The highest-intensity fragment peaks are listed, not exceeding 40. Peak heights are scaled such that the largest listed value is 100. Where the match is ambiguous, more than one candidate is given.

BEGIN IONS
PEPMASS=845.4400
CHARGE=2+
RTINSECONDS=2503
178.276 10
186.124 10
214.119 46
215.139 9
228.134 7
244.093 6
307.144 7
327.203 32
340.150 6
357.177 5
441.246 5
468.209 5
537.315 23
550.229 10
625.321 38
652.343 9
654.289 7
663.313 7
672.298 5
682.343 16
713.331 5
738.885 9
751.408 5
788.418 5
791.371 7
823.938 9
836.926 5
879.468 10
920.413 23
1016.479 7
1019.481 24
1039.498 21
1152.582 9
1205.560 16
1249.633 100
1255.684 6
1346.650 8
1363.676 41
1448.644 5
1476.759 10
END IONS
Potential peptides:
#1 [+43.0058]-AVLNPLC[+57.0215]QVDYRAK [85%]
#2 something else [15%]
Mods: carbamylation on the N-terminus and carbamidomethylation on C7 | Molecular formula: C73H120N22O22S | Mass error: -0.8 ppm | Matched intensity: 71% | Bond coverage: 10 of 13 | Residues the ladder does not order: Y11-K14
Peak labels: 186.124 a2, 214.119 b2, 228.134 internal LN, 327.203 b3, 441.246 b4, 537.315 y4, 625.321 y10²⁺, 652.343 y5, 682.343 y11²⁺, 713.331 internal PLC[+57.0215]QVD, 738.885 y12²⁺, 751.408 y6, 788.418 y13²⁺, 836.926 p-NH3²⁺, 879.468 y7, 1039.498 y8, 1152.582 y9, 1249.633 y10, 1346.650 y11-NH3, 1363.676 y11, 1476.759 y12

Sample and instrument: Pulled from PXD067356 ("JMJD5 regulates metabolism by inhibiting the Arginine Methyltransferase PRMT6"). Organisms in this study: Homo sapiens and Mus musculus. Sample conditions: genotype: JMJD5 wild type. Proteins were subjected to digestion with trypsin. The spectra come from Orbitrap Fusion Lumos, and fragmentation was by HCD.